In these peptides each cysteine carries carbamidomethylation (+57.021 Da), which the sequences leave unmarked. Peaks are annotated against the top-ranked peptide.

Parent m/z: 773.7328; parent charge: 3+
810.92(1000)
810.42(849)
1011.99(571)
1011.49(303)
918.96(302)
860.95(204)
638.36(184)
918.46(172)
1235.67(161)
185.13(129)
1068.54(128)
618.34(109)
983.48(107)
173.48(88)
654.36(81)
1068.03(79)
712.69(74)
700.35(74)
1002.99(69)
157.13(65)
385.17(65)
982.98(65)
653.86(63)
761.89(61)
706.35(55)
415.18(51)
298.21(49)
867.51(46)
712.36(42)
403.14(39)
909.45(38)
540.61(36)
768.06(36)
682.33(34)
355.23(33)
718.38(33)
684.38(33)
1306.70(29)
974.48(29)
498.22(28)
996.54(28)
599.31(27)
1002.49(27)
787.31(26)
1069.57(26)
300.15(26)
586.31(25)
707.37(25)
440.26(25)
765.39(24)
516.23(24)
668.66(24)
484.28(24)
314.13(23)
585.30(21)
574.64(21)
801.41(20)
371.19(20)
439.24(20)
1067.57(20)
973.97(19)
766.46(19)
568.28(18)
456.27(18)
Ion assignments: y4 440.26 | y6 +PT 638.36 | y7 +K 766.46 | y8 +T 867.51 | y9 +E 996.54 | y10 +A 1067.57 | y12 +PA 1235.67 | y12²⁺ 618.34 | y13 +A 1306.70 | y13²⁺ 653.86 | y14²⁺ +E 718.38 | y15²⁺ +S 761.89 | y16²⁺ +P 810.42 | y17²⁺ +T 860.95 | y18²⁺ +D 918.46 | y19²⁺ +E 982.98 | y20²⁺ +G 1011.49 | y21²⁺ +L 1068.03 | y21³⁺ 712.36 | b2 +AL 185.13 | b3 +L 298.21 | b4 +G 355.23 | b5 +E 484.28 | b6 +D 599.31 | b7 +T 700.35 | y16-H2O²⁺ 801.41 | y18-H2O²⁺ 909.45 | y19-H2O²⁺ 973.97 | y19-NH3²⁺ 974.48 | y20-H2O²⁺ 1002.49 | y20-NH3²⁺ 1002.99 | b7-H2O 682.33 | a2 157.13 | precursor-NH3³⁺ 768.06 | internal LGE 300.15 | internal DTP 314.13 | internal PSEA 385.17 | internal GEDT 403.14 | internal LGED 415.18 | y13²⁺ 13C 654.36 | y21³⁺ 13C 712.69 | y16²⁺ 13C 810.92 | y18²⁺ 13C 918.96 | y19²⁺ 13C 983.48 | y20²⁺ 13C 1011.99 | y21²⁺ 13C 1068.54
Plausible peptides:
1. ALLGEDTPSEAPAAETKPTPAPR - 0.99
PTMs: none
Molecular formula: C100H163N27O36
Theoretical neutral mass: 2318.1754 Da
Precursor error: +0.5 ppm
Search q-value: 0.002
Precursor neutral mass: 2318.177 Da
Specificity: one end was not made by the enzyme

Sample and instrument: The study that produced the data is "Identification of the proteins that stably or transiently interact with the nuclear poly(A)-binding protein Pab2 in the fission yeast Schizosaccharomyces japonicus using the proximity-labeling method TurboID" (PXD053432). The sample comes from Schizosaccharomyces japonicus. Sample conditions: material: vegetative cells; genotype: Pab2-TurboID fusion; treatment: bait: Pab2-TurboID proximity labeling; extract: streptavidin enrichment of biotinylated proteins. Cleavage enzyme: trypsin. The fragmentation method was HCD, and the measurements were made on Orbitrap Fusion.